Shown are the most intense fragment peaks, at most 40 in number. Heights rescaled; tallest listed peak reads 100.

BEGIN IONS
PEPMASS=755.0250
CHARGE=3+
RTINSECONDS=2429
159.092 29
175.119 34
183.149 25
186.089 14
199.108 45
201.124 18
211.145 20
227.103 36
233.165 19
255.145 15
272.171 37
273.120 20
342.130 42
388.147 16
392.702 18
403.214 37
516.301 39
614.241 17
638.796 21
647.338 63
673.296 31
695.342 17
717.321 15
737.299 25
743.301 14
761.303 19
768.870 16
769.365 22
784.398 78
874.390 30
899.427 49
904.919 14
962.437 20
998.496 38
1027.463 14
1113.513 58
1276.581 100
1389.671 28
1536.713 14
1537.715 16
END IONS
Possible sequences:
1) LPEDSGQFIYDVDHMIMPR	99%
Modifications: none; Elemental formula: C100H151N25O31S2; Calculated monoisotopic mass: 2262.0449 Da; Intensity explained: 84%; Backbone bonds with an ion: 15 of 18; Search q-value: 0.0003; Organism: Trichuris suis; Stretches of unproven order: L1-P2, S5-Q7
Labelled peaks: 175.119: y1 | 183.149: a2 | 186.089: int(GQ) | 199.108: int(PE-28) | 211.145: b2 | 227.103: int(PE) | 255.145: y2-17 | 272.171: y2 | 273.120: int(SGQ) | 342.130: int(PED) | 388.147: int(DSGQ) | 392.702: y6(2+) | 403.214: y3 | 516.301: y4 | 614.241: int(PEDSGQ) | 638.796: y10(2+) | 647.338: y5 | 695.342: y11(2+) | 768.870: y12(2+) | 769.365: y12(2+) M+1 | 784.398: y6 | 874.390: b8 | 899.427: y7 | 904.919: y15(2+) | 962.437: y16(2+) | 998.496: y8 | 1113.513: y9 | 1276.581: y10 | 1389.671: y11 | 1536.713: y12 | 1537.715: y12 M+1

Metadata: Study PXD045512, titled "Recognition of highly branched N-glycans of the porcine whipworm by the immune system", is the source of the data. Organism of origin: Trichuris suis. For digestion, trypsin was used. The data come from Q Exactive.